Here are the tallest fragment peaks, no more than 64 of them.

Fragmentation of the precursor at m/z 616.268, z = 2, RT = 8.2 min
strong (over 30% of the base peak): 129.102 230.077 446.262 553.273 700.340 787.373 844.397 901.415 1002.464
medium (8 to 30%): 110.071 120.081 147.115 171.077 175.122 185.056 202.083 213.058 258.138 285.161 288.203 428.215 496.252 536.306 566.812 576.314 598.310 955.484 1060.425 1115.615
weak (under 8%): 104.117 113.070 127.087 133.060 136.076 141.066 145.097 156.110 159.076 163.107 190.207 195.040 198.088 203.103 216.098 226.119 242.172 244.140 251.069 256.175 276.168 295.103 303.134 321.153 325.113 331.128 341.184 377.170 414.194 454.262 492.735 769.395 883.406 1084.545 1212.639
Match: DNTGGSFGGTYR
P(correct): 0.99
Modifications: none | Matched intensity: 51% | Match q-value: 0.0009 | Residues whose order the peaks leave open: D1-N2, G9-Y11
Identified fragments:
mz,ion
175.122,y(1)+
496.252,y(4)+
553.273,y(5)+
700.340,y(6)+
787.373,y(7)+
844.397,y(8)+
901.415,y(9)+
1002.464,y(10)+
230.077,b(2)+
331.128,b(3)+
321.153,y(2)-NH3+
883.406,y(9)-H2O+
492.735,y(10)-H2O++
202.083,a(2)+
303.134,a(3)+
141.066,TG-H2O internal
159.076,TG internal
198.088,NT-H2O internal
216.098,NT internal
120.081,Imm-F
136.076,Imm-Y

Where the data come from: The proteins underwent trypsin digestion.